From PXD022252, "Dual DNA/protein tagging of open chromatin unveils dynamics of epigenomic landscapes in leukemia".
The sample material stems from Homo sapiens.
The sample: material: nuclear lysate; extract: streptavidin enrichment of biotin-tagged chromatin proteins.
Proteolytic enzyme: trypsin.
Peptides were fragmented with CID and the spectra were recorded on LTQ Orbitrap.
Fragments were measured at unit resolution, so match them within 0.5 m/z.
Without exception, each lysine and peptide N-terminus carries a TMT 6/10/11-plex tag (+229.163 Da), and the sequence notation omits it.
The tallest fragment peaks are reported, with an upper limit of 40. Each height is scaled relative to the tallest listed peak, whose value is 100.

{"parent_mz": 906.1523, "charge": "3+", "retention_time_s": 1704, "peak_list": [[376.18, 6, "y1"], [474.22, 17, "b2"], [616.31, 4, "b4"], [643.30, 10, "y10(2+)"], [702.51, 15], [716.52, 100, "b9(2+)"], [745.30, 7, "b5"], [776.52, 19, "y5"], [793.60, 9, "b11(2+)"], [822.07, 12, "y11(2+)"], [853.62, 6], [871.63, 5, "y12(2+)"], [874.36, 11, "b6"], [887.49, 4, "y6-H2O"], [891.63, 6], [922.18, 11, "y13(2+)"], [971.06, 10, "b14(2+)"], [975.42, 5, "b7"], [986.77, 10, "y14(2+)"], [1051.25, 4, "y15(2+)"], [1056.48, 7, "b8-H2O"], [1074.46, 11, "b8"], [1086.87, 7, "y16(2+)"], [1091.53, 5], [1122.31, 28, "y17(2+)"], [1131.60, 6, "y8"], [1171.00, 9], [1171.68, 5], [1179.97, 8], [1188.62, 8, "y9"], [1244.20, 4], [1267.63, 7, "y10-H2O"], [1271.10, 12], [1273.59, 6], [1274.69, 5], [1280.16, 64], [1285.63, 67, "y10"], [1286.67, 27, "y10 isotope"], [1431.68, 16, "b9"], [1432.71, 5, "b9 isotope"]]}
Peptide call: EDAAEETVKPGPEEGTLEK (very strong, 99%)
Elemental formula: C109[13C]12H197N24[15N]3O42
Theoretical neutral mass: 2715.4423 Da
Precursor error: -2.7 ppm
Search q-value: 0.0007
From protein: Microtubule-associated protein 1A (MAP1A, P78559)
Residues: 1042-1060
Taxon: Homo sapiens
Neutral mass: 2715.435 Da
Residues whose order the peaks leave open: E1-D2, P12-E14, G15-E18